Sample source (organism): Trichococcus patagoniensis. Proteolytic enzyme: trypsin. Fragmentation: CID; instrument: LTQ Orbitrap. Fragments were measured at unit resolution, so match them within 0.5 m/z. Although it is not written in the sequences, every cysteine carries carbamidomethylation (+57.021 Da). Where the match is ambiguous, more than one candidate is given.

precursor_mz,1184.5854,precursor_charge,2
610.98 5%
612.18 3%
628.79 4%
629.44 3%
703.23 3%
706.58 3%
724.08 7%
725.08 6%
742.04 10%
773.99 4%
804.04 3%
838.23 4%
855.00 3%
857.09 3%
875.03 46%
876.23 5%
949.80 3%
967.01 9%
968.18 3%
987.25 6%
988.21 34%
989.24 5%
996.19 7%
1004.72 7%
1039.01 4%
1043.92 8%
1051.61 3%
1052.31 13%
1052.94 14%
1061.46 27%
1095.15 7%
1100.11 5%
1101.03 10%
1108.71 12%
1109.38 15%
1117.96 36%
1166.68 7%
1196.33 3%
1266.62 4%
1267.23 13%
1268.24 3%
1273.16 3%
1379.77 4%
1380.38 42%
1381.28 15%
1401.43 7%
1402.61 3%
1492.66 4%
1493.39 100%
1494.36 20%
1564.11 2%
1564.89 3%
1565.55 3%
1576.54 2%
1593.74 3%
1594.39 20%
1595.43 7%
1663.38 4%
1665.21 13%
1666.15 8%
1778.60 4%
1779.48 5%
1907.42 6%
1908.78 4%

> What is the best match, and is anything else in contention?
GCNEEDVYKTAIITANQTLLD
Confidence in the match: 0.99

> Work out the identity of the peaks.
- y6, 703.23
- y7, 773.99
- b7, 804.04
- y8-H2O, 857.09
- y8, 875.03
- y8 iso1, 876.23
- b8, 967.01
- b8 iso1, 968.18
- y9, 988.21
- y9 iso1, 989.24
- b19-H2O^2+, 1052.31
- b19^2+, 1061.46
- b9, 1095.15
- b20^2+, 1117.96
- b10, 1196.33
- b11, 1267.23
- b11 iso1, 1268.24
- b12, 1380.38
- b12 iso1, 1381.28
- y13, 1401.43
- y13 iso1, 1402.61
- b13, 1493.39
- b13 iso1, 1494.36
- b14-H2O, 1576.54
- b14, 1594.39
- b14 iso1, 1595.43
- y16, 1778.60
- b16, 1779.48
- b17, 1907.42

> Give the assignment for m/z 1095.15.
m/z 1095.15, ion b9, the first 9 residues (GCNEEDVYK), charge 1+.

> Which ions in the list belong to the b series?
b7, b8, b9, b10, b11, b12, b13, b14, b16, b17, b19 and b20.